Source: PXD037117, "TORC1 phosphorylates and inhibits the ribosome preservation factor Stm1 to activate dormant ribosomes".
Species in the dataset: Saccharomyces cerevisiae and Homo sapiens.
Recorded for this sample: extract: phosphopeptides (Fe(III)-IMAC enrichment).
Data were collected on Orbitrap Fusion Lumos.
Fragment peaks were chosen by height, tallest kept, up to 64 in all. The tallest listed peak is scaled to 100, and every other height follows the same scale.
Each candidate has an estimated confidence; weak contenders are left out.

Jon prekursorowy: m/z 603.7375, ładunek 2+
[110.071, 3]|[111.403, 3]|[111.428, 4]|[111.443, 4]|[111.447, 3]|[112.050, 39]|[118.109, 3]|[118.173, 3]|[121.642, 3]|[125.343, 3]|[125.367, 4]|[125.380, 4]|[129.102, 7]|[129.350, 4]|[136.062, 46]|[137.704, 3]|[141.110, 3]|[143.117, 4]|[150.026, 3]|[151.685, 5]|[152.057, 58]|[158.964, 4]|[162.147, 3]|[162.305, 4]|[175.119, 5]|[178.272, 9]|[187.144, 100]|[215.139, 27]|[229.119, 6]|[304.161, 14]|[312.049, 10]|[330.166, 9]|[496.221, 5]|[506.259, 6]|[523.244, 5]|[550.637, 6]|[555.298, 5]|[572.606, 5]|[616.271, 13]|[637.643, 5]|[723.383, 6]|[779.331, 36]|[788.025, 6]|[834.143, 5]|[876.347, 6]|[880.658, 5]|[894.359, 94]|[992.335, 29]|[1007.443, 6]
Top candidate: TLDYS[Phospho]QDER
Match confidence: confident
Modifications: phosphorylation on S5
Elemental formula: C46H72N13O23P
Monoisotopic mass: 1205.4602 Da
Error: +0.2 ppm
Explained intensity: 53%
Bonds covered: 4 of 8
Measured neutral mass: 1205.460 Da
Residues whose order the peaks leave open: T1-L2, Y4-D7
Peak identities: y1 (175.12); y2 (304.16); y7 (992.34); b2 (215.14); b3 (330.17); y5-H3PO4 (616.27); y6-H3PO4 (779.33); y7-H3PO4 (894.36); y8-H3PO4 (1007.44); a2 (187.14); internal-LD (229.12)